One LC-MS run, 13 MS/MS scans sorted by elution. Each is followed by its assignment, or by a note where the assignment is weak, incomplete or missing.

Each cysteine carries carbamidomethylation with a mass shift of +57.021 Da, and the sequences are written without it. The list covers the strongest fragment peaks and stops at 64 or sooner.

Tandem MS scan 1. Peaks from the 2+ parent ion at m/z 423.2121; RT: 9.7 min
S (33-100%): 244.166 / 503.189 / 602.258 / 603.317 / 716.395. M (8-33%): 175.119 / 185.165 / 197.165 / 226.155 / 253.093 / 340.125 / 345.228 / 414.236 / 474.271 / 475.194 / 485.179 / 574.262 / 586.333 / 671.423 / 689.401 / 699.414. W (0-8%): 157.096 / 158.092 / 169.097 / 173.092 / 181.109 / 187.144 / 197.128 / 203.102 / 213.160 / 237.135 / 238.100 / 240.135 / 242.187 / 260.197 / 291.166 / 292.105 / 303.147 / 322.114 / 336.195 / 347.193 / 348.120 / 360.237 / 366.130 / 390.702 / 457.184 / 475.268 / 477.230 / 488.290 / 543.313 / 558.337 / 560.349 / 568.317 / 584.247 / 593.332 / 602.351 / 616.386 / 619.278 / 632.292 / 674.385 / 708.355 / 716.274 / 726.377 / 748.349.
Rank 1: HDSYVPK
Chance of being right: 0.98
Intensity explained: 50%
Cleavages seen: 5 of 6
Neutral mass: 844.410 Da
Marked peaks:
244.166	y2
593.332	y5
708.355	y6
253.093	b2
340.125	b3
503.189	b4
602.258	b5
226.155	y2-H2O
488.290	y4-H2O
322.114	b3-H2O
485.179	b4-H2O
584.247	b5-H2O
475.194	a4
574.262	a5
348.120	int(DSY-H2O)
366.130	int(DSY)

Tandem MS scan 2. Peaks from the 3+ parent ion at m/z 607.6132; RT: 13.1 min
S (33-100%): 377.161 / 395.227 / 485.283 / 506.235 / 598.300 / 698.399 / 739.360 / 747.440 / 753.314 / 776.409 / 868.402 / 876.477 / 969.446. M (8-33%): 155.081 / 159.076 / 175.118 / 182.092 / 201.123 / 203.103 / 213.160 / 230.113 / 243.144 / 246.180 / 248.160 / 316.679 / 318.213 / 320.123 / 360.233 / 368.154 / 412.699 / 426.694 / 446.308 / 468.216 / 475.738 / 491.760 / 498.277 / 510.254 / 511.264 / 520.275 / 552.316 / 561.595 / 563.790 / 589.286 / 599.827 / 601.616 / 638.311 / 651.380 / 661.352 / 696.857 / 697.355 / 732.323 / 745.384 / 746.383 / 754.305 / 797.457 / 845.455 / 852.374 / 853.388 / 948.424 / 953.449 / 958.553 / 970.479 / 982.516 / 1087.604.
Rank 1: KGHDGEEVTETQDFTK
Chance of being right: 0.99
Intensity explained: 29%
Cleavages seen: 8 of 15
Neutral mass: 1819.818 Da
Marked peaks:
248.160	y2
395.227	y3
510.254	y4
638.311	y5
739.360	y6
868.402	y7
969.446	y8
753.314	b7
377.161	b7²⁺
852.374	b8
426.694	b8²⁺
368.154	b7-H2O²⁺
468.216	b9-H2O²⁺

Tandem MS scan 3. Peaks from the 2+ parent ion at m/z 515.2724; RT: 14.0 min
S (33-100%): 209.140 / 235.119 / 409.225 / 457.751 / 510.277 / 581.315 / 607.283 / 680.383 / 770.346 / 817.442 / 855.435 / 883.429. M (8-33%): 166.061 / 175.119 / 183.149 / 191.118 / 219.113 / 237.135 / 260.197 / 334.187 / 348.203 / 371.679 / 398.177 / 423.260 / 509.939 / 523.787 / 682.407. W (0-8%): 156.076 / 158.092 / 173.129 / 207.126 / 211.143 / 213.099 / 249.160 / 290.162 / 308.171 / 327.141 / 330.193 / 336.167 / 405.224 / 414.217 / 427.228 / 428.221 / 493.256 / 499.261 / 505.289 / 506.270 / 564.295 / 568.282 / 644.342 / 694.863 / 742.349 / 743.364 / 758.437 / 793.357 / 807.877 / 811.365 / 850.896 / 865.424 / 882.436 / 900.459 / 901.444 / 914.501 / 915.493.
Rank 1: FSRTDYLK
Chance of being right: 0.75
Other possibilities: another sequence or form (prob. 0.25)
Neutral mass: 1028.530 Da
Marked peaks:
260.197	y2
423.260	y3
607.283	b5
770.346	b6
883.429	b7
865.424	b7-H2O
742.349	a6
855.435	a7
506.270	precursor-H2O²⁺

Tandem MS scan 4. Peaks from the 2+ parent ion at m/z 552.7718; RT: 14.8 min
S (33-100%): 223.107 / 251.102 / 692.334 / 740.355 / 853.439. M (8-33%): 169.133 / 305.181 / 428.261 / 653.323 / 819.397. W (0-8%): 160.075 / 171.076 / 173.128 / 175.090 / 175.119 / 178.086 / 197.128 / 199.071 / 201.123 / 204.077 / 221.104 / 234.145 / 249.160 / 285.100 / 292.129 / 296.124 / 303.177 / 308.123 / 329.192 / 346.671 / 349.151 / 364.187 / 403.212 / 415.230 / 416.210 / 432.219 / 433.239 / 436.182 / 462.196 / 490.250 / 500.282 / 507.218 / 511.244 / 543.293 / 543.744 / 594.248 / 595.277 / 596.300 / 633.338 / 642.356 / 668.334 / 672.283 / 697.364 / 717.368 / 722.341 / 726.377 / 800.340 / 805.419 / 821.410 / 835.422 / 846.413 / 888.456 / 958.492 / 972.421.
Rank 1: ESPVPYEGAR
Chance of being right: 0.90
Intensity explained: 13%
Cleavages seen: 6 of 9
Neutral mass: 1103.529 Da
Marked peaks:
175.119	y1
303.177	y3
432.219	y4
595.277	y5
692.334	y6
346.671	y6²⁺
888.456	y8
199.071	b2-H2O
296.124	b3-H2O
Further peaks fit a co-eluting peptide: SYISGYQASK, charge 2, m/z 552.27; its peaks: y2 234.145, b2 251.102, y3 305.181, b3 364.187, y4 433.239, y5 596.300, y6 653.323, y7 740.355, y8 853.439

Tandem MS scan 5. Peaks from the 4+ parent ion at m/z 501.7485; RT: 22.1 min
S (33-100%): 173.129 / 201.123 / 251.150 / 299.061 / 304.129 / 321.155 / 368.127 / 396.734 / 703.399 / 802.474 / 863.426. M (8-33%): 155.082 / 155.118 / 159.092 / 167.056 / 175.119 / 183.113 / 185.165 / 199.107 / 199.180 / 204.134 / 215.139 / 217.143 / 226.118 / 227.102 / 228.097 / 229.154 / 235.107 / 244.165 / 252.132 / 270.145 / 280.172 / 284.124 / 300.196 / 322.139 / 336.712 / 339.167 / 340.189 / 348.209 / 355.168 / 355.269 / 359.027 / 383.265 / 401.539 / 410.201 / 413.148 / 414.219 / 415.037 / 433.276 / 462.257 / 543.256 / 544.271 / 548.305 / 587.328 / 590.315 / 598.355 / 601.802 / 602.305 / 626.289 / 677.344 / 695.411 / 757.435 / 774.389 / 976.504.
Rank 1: IHYETTGPEIWEDTKGK
Chance of being right: 0.99
Intensity explained: 23%
Cleavages seen: 10 of 16
Neutral mass: 2002.965 Da
Marked peaks:
204.134	y2
433.276	y4
217.143	y4²⁺
548.305	y5
677.344	y6
863.426	y7
976.504	y8
601.802	y10²⁺
401.539	y10³⁺
251.150	b2
414.219	b3
543.256	b4
544.271	y9-H2O²⁺
626.289	b5-H2O
284.124	int(GPE)
340.189	int(PEI)
159.092	W immonium
602.305	y10²⁺ iso1

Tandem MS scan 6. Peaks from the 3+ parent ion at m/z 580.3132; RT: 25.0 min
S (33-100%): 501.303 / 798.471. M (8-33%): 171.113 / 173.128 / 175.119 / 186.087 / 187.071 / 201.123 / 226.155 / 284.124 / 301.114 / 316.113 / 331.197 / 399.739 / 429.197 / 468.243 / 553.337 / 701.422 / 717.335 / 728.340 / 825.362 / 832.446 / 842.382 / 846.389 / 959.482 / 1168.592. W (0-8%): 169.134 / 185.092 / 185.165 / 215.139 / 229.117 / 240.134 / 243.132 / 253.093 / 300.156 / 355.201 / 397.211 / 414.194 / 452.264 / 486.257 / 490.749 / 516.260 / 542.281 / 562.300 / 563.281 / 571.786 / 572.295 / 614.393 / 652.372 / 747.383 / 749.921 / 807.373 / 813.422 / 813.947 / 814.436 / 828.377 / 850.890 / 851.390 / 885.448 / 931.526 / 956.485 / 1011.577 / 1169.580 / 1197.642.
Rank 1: LAEELGDNVPSLPKEK
Chance of being right: 0.90
Intensity explained: 37%
Cleavages seen: 7 of 15
Neutral mass: 1737.918 Da
Marked peaks:
501.303	y4
614.393	y5
701.422	y6
798.471	y7
399.739	y7²⁺
1011.577	y9
813.422	y15²⁺
728.340	b7
842.382	b8
825.362	b8-NH3
300.156	int(ELG)
429.197	int(EELG)

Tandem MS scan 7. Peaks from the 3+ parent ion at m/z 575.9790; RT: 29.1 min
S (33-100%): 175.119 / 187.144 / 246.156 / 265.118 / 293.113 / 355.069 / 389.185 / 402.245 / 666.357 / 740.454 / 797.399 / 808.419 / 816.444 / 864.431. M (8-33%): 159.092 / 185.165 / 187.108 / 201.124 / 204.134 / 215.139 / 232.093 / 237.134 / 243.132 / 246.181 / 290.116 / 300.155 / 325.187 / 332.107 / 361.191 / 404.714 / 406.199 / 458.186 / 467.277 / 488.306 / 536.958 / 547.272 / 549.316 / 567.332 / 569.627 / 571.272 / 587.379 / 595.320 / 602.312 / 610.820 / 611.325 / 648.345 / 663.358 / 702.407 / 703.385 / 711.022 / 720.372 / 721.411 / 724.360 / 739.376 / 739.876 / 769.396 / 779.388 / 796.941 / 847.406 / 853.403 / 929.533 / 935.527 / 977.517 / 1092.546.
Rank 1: TALHTAAMINDVELVK
Chance of being right: 0.99
Intensity explained: 27%
Cleavages seen: 8 of 15
Neutral mass: 1724.915 Da
Marked peaks:
246.181	y2
488.306	y4
587.379	y5
702.407	y6
816.444	y7
929.533	y8
595.320	b6
666.357	b7
797.399	b8
648.345	b7-H2O
779.388	b8-H2O
610.820	b12-H2O²⁺
458.186	int(NDVE)
611.325	b12-H2O²⁺ iso1

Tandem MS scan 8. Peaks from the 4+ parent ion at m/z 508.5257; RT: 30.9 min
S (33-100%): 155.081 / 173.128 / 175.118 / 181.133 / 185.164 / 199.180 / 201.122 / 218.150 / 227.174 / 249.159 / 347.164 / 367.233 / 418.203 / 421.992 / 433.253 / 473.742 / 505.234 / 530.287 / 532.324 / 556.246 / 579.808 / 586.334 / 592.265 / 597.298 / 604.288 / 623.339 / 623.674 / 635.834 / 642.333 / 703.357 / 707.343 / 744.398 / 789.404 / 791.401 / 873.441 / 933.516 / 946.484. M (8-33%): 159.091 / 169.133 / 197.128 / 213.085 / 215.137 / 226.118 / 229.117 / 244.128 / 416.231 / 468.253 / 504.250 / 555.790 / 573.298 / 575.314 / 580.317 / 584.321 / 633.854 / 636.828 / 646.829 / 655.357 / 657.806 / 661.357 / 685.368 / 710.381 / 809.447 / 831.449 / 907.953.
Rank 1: YLRVPDEVIDKVQEEAK
Chance of being right: 0.99
Intensity explained: 37%
Cleavages seen: 11 of 16
Neutral mass: 2030.074 Da
Marked peaks:
218.150	y2
604.288	y5
703.357	y6
831.449	y7
416.231	y7²⁺
946.484	y8
473.742	y8²⁺
530.287	y9²⁺
623.339	y16³⁺
433.253	b3
532.324	b4
744.398	b6
873.441	b7
201.122	y2-NH3
635.834	y11-NH3²⁺
791.401	y14-NH3²⁺
249.159	a2
468.253	int(RVPD)
623.674	y16³⁺ iso1

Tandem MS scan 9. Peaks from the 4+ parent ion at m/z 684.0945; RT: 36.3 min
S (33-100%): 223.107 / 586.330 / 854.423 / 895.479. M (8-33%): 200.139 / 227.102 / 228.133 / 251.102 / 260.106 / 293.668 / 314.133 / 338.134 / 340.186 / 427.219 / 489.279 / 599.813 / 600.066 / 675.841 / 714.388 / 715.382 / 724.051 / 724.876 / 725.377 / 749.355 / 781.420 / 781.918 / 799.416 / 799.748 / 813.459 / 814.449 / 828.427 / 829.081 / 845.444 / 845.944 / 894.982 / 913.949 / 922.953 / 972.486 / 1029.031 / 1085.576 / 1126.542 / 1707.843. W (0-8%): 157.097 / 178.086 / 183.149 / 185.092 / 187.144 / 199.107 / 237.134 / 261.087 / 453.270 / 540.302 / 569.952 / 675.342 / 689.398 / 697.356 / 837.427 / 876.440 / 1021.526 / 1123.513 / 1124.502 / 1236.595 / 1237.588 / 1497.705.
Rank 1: SYSPELIVHPILEESYSIRDEEK
Chance of being right: 0.90
Intensity explained: 47%
Cleavages seen: 10 of 22
Neutral mass: 2732.349 Da
Marked peaks:
876.440	y7
1126.542	y9
1497.705	y12
749.355	y12²⁺
1707.843	y14
854.423	y14²⁺
569.952	y14³⁺
922.953	y15²⁺
972.486	y16²⁺
1029.031	y17²⁺
1085.576	y18²⁺
724.051	y18³⁺
799.416	y20³⁺
599.813	y20⁴⁺
828.427	y21³⁺
251.102	b2
338.134	b3
913.949	y15-H2O²⁺
223.107	a2
314.133	int(SPE)
340.186	int(PEL)
427.219	int(SPEL)
453.270	int(PELI)
689.398	int(PELIVH)
600.066	y20⁴⁺ iso1
799.748	y20³⁺ iso1

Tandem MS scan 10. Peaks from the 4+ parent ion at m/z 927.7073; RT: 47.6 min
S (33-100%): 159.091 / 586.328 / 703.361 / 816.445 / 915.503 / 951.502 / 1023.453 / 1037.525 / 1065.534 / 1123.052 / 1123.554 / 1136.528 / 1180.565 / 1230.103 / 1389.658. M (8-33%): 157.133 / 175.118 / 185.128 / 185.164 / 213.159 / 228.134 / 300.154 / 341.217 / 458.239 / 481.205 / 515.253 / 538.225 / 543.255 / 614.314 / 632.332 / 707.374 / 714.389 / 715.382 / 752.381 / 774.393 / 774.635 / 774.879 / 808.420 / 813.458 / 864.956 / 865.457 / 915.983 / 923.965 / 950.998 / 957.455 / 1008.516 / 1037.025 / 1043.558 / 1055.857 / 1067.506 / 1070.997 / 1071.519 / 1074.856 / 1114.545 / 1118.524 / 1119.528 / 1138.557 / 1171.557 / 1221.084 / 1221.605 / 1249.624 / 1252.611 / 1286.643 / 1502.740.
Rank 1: ALDWGPGGGPDLIVDDGGDATLLIHEGVKAEEEYAK
Chance of being right: 0.99
Intensity explained: 64%
Cleavages seen: 19 of 35
Neutral mass: 3706.800 Da
Marked peaks:
1123.554	y10
1252.611	y11
1389.658	y12
1502.740	y13
808.420	y14²⁺
864.956	y15²⁺
950.998	y17²⁺
1008.516	y18²⁺
1037.025	y19²⁺
1065.534	y20²⁺
1123.052	y21²⁺
1180.565	y22²⁺
1230.103	y23²⁺
1286.643	y24²⁺
1055.857	y31³⁺
1074.856	y32³⁺
185.128	b2
300.154	b3
543.255	b5
1023.453	b11
1136.528	b12
1249.624	b13
1114.545	y21-NH3²⁺
1171.557	y22-H2O²⁺
1221.084	y23-H2O²⁺
1221.605	y23-NH3²⁺
1118.524	b12-H2O
157.133	a2
185.164	int(IV-CO)
213.159	int(IV)
481.205	int(PGGGPD)
159.091	W immonium
865.457	y15²⁺ iso1
951.502	y17²⁺ iso1
1037.525	y19²⁺ iso1
1119.528	b12-H2O iso1

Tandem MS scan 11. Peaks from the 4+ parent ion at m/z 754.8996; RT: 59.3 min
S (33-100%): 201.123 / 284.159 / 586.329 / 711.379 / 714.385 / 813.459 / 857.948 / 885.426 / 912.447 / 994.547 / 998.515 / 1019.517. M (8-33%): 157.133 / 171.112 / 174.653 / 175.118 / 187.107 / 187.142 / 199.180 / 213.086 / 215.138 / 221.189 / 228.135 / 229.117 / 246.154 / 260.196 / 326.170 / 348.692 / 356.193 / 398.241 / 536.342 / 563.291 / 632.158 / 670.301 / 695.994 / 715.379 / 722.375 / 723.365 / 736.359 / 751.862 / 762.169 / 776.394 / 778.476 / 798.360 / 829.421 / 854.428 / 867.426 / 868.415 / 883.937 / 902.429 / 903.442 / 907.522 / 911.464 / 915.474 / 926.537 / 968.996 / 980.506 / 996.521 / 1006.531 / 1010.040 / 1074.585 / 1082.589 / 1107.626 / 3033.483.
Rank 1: KYETLSYLPDLSEEQLLSEIEYLLK
Chance of being right: 0.90
Intensity explained: 26%
Cleavages seen: 10 of 24
Neutral mass: 3015.569 Da
Marked peaks:
260.196	y2
187.142	y3²⁺
536.342	y4
778.476	y6
907.522	y7
994.547	y8
1107.626	y9
1010.040	y17²⁺
722.375	b6
885.426	b7
998.515	b8
867.426	b7-H2O
868.415	b7-NH3
980.506	b8-H2O
326.170	int(LPD)

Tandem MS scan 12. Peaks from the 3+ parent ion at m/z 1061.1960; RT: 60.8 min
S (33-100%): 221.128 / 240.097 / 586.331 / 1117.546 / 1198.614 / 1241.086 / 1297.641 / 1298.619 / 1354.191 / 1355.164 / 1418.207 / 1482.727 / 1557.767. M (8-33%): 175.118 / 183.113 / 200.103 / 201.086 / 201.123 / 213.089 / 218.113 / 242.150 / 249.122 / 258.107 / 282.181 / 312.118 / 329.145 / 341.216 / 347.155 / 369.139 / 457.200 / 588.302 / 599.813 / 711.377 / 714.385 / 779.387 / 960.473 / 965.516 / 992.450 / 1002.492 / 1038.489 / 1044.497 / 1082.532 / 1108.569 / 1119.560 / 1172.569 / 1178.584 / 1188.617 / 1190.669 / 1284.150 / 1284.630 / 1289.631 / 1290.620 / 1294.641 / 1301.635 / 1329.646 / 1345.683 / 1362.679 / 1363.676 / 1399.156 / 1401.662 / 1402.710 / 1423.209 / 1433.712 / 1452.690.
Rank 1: TFTEEAEALLKEAIQEQMDRFILQEQA
Chance of being right: 0.90
Intensity explained: 33%
Cleavages seen: 10 of 26
Neutral mass: 3180.566 Da
Marked peaks:
218.113	y2
347.155	y3
588.302	y5
1119.560	y9
249.122	b2
992.450	b9
1362.679	b12
1433.712	b13
1241.086	b21²⁺
1297.641	b22²⁺
1354.191	b23²⁺
1418.207	b24²⁺
1482.727	b25²⁺
200.103	y2-H2O
201.086	y2-NH3
329.145	y3-H2O
457.200	y4-H2O
1345.683	b23-NH3²⁺
221.128	a2
1363.676	b12 iso1

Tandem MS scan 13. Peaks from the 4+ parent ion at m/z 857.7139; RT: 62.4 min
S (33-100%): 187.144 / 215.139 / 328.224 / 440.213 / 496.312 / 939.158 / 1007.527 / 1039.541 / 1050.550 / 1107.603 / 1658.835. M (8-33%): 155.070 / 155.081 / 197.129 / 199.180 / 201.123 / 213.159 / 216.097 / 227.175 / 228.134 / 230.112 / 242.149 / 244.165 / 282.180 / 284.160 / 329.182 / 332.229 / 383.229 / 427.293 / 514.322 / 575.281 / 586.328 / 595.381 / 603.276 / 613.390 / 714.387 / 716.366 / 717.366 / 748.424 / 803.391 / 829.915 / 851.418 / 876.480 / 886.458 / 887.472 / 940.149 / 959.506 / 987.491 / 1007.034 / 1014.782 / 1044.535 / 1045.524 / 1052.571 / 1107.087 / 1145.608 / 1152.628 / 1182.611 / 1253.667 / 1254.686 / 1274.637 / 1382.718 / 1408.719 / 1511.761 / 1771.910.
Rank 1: TLLVSVPGLGDYISGAILFEETLYQSTVEGKK
Chance of being right: 0.99
Intensity explained: 73%
Cleavages seen: 19 of 31
Neutral mass: 3426.826 Da
Marked peaks:
332.229	y3
748.424	y7
876.480	y8
1039.541	y9
1152.628	y10
1253.667	y11
1382.718	y12
1511.761	y13
1658.835	y14
829.915	y14²⁺
1771.910	y15
886.458	y15²⁺
1007.034	y18²⁺
1050.550	y19²⁺
1107.087	y20²⁺
1274.637	y23²⁺
939.158	y26³⁺
215.139	b2
328.224	b3
427.293	b4
514.322	b5
613.390	b6
197.129	b2-H2O
496.312	b5-H2O
595.381	b6-H2O
187.144	a2
155.081	int(PG)
199.180	int(LL-CO)
201.123	int(IS)
213.159	int(LV)
216.097	int(QS)
227.175	int(LL)
228.134	int(GLG)
242.149	int(GAI)
284.160	int(SVP)
329.182	int(ISGA)
383.229	int(VSVP)
440.213	int(PGLGD)
603.276	int(PGLGDY)
1007.527	y18²⁺ iso1

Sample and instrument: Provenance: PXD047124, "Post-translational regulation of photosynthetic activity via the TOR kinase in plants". Taxonomy: Nicotiana benthamiana. The sample: material: leaf; treatment: vehicle (DMSO). The sample was digested using trypsin. Recorded with HCD fragmentation (instrument: Q Exactive).